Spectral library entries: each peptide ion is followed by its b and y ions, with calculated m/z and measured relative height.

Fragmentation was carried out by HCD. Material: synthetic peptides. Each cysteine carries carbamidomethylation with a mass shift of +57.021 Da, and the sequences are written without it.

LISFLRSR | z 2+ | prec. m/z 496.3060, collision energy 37
175.119: 368 "y_1"
227.175: 421 "b_2"
262.151: 210 "y_2"
314.207: 158 "b_3"
339.706: 105 "y_5^2"
383.222: 473 "y_6^2"
418.252: 105 "y_3"
439.764: 631 "y_7^2"
461.276: 53 "b_4"
531.336: 105 "y_4"
678.405: 158 "y_5"
765.437: 999 "y_6"
878.521: 158 "y_7"

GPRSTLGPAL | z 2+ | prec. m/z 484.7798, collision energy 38
132.102: 140 "y_1"
155.081: 130 "b_2"
203.139: 40 "y_2"
300.192: 90 "y_3"
311.183: 40 "b_3"
357.213: 20 "y_4"
383.714: 30 "b_8^2"
398.215: 20 "b_4"
499.262: 70 "b_5"
612.346: 130 "b_6"
669.368: 999 "b_7"
766.421: 20 "b_8"
837.458: 120 "b_9"

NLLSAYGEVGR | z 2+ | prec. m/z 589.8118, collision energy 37
175.119: 130 "y_1"
228.134: 549 "b_2"
232.140: 70 "y_2"
331.209: 220 "y_3"
341.218: 300 "b_3"
428.250: 10 "b_4"
460.251: 40 "y_4"
517.273: 300 "y_5"
680.336: 330 "y_6"
751.373: 290 "y_7"
838.405: 999 "y_8"
951.489: 589 "y_9"